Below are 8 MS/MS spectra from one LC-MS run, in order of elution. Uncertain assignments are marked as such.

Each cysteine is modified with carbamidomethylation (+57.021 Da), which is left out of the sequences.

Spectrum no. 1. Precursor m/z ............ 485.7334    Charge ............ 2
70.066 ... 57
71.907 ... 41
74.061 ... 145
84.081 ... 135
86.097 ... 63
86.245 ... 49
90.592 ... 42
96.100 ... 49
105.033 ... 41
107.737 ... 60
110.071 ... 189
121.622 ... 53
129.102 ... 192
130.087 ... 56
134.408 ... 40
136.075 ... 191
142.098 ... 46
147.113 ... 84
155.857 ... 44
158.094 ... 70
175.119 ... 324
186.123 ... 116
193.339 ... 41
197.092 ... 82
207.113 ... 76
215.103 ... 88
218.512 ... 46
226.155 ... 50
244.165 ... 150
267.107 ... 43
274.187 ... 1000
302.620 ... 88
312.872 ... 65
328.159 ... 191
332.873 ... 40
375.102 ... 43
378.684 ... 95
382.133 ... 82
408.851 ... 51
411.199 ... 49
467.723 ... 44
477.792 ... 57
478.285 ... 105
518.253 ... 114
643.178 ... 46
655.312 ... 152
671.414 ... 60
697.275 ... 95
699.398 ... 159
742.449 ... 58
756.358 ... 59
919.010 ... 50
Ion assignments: y1 +R at 175.119, y2 +V at 274.187, y4 +ED at 518.253, y5 +H at 655.312, y5++ at 328.159, y6 +T at 756.358, y6++ at 378.684, b2 +[Acetyl]-AT at 215.103, b6 at 697.275, y1-NH3 at 158.094, b2-H2O at 197.092, HE internal at 267.107, HED internal at 382.133, imm(T) at 74.061, imm(H) at 110.071
Candidates, best first:
1. [Acetyl]-ATTHEDVR	firm
Formula: C39H63N13O16
Calculated mass: 969.4516 Da
Mass error: +0.7 ppm
Source protein: DUF6987 domain-containing protein (ASPBRDRAFT_130294, A0A1L9UDQ2)
Stretches of unproven order: A1-T2, E5-D6

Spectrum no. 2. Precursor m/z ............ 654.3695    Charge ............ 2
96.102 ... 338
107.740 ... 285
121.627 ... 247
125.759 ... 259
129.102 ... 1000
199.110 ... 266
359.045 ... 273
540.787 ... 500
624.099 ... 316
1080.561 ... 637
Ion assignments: y10 at 1080.561, y10++ at 540.787, y1-H2O at 129.102
Candidates, best first:
1. KVPTALADHVEK	tentative

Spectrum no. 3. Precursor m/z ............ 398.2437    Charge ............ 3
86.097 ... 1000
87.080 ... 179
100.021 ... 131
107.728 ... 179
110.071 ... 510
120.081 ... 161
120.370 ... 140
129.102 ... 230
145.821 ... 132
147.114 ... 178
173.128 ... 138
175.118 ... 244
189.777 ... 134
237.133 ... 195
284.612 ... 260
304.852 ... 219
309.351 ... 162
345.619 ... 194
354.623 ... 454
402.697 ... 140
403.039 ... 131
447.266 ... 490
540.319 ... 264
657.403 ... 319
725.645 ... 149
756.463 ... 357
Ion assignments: y1 +K at 147.114, y6 at 657.403, y7 +V at 756.463, y8++ +H at 447.266, y10++ +SV at 540.319, y1-H2O at 129.102, a2 at 173.128, VH internal at 237.133, imm(L/I) at 86.097, imm(H) at 110.071
Candidates, best first:
1. ISVHVTVRGPK	firm
Formula: C53H93N17O14
Calculated mass: 1191.7088 Da
Mass error: +0.4 ppm
Source protein: 60S ribosomal protein L11 (ASPBRDRAFT_126882, A0A1L9UHX0)
Stretches of unproven order: S2-V3, T6-P10

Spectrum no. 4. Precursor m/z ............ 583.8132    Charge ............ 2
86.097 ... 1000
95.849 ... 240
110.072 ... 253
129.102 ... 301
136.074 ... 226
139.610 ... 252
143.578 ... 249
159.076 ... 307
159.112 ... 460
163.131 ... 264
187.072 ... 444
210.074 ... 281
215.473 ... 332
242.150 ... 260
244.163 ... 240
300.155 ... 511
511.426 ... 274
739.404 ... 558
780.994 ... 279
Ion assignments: y2 +PK at 244.163, y7 at 739.404, b2 +DA at 187.072, b3 +L at 300.155, y1-H2O at 129.102, a2 at 159.076, LQ internal at 242.150, imm(L/I) at 86.097, imm(H) at 110.072
Candidates, best first:
1. DALQITSGHPK	good
Formula: C50H83N15O17
Calculated mass: 1165.6091 Da
Mass error: +2.3 ppm
Source protein: CENP-V/GFA domain-containing protein (ASPBRDRAFT_116208, A0A1L9UY48)
Stretches of unproven order: D1-A2, I5-H9, P10-K11

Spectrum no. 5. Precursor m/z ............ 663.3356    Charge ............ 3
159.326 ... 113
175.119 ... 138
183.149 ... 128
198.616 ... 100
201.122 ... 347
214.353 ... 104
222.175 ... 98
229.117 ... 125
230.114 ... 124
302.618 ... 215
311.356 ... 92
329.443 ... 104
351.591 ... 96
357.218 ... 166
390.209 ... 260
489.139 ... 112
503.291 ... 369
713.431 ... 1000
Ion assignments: y1 +R at 175.119, y4 +GGT at 390.209, y5 +L at 503.291, y7 +PI at 713.431, y7++ at 357.218, b2 +EV at 229.117, a2 at 201.122, TQ internal at 230.114
Candidates, best first:
1. EVTQKTEEDNTPILGGTR	good
Formula: C82H138N24O33
Calculated mass: 1986.9858 Da
Mass error: -0.4 ppm
Source protein: Clathrin heavy chain (ASPBRDRAFT_75887, A0A1L9UI58)
Stretches of unproven order: E1-V2, T3-T11, P12-I13, G15-T17

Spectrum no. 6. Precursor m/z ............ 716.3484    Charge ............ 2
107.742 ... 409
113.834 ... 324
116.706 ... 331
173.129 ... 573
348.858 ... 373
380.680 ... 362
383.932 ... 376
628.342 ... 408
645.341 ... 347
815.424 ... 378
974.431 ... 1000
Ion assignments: y7 at 628.342, y10 +DCA at 974.431
Candidates, best first:
1. GSLTVDCANGVGGPK	tentative

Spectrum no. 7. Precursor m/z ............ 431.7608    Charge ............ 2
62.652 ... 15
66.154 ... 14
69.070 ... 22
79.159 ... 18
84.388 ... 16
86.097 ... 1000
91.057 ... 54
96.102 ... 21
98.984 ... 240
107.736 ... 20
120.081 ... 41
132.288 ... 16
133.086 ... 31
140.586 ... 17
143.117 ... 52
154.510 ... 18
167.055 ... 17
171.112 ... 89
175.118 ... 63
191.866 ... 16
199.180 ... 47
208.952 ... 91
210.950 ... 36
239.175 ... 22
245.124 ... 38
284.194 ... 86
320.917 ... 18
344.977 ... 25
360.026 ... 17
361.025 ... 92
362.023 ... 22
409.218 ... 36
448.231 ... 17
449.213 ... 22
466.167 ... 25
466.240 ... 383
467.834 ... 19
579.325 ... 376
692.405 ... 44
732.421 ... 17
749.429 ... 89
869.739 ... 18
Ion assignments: y1 +R at 175.118, y3 +FS at 409.218, y4 +G at 466.240, y5 +L at 579.325, y6 +I at 692.405, y7 +G at 749.429, b2 +LG at 171.112, b3 +I at 284.194, y2-NH3 at 245.124, y4-H2O at 448.231, y4-NH3 at 449.213, a2 at 143.117, imm(L/I) at 86.097, imm(F) at 120.081
Candidates, best first:
1. LGILGFSR	firm
Formula: C40H67N11O10
Calculated mass: 861.5072 Da
Mass error: -0.2 ppm
Source protein: Peroxisomal hydratase-dehydrogenase-epimerase (ASPBRDRAFT_36029, A0A1L9UYQ0)
Stretches of unproven order: F6-S7

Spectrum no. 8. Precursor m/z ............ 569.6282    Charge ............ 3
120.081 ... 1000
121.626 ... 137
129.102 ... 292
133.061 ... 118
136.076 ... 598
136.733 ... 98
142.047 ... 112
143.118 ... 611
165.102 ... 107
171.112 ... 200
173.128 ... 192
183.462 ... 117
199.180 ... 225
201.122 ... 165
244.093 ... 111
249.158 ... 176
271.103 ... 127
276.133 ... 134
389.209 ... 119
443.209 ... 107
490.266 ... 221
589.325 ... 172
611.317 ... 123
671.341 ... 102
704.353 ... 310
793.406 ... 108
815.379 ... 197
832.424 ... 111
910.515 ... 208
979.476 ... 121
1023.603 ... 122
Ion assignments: y4 at 389.209, y5 +T at 490.266, y6 +V at 589.325, y7 +D at 704.353, y8 +Q at 832.424, y9 +F at 979.476, b2 +GI at 171.112, y1-H2O at 129.102, y2-NH3 at 201.122, y8-NH3 at 815.379, b7-H2O at 611.317, a2 at 143.118, QD internal at 244.093, FQ internal at 276.133, imm(F) at 120.081
Candidates, best first:
1. GINSSVAVFQDVTGNAK	good
Formula: C73H119N21O26
Calculated mass: 1705.8635 Da
Mass error: -0.4 ppm
Source protein: Ketol-acid reductoisomerase, mitochondrial (ASPBRDRAFT_45871, A0A1L9UCW8)
Stretches of unproven order: G1-I2, N3-V8, G14-K17

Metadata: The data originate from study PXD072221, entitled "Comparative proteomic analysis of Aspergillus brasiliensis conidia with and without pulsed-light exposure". Sample source (organism): Aspergillus brasiliensis CBS 101740. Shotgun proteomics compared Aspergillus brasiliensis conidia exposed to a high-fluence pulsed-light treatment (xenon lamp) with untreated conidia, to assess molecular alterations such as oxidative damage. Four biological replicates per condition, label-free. Sample details: strain: CBS 101740; material: conidia; treatment: pulsed light; dose: 1.24 J/cm2. Proteins were cut into peptides with trypsin. Recorded on Q Exactive HF.